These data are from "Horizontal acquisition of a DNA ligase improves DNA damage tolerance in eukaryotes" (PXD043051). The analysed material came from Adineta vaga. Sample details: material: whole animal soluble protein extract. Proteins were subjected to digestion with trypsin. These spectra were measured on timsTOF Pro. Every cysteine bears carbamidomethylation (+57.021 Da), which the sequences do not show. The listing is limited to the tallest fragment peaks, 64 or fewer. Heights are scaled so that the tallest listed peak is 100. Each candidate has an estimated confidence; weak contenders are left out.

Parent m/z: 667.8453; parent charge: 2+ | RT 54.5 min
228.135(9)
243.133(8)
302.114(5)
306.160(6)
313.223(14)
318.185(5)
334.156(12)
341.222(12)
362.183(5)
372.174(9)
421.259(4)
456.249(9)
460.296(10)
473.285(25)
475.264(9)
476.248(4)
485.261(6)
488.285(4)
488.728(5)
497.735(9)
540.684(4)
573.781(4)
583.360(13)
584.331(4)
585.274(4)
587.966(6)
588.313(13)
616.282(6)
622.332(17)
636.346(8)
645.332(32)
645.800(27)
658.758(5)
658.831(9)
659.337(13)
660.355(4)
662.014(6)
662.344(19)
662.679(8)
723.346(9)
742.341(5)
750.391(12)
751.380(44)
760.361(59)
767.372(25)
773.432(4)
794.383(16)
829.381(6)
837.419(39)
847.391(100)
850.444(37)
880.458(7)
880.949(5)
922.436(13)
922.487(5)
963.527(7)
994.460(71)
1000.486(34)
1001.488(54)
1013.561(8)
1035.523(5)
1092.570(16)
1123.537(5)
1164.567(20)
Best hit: LEEIVEFAQTR
Conf.: 90%
Mods: none
Chemical formula: C59H95N15O20
Error: -8.8 ppm
Bonds covered: 6 of 10
Observed mass: 1333.676 Da
Order not shown by the fragments: L1-E2, A8-R11
Ion assignments:
  751.380 y6
  850.444 y7
  622.332 y5
  1092.570 y9
  659.337 p-NH3^2
  372.174 b3
  475.264 y4
  243.133 b2
  963.527 y8
  485.261 b4
  584.331 b5
Probably co-isolated: FWYSNSQVFR, 2+, precursor 667.33. Ions: b2 334.156, y3 421.259, y5 636.346, y6 750.391, y7 837.419, y8 1000.486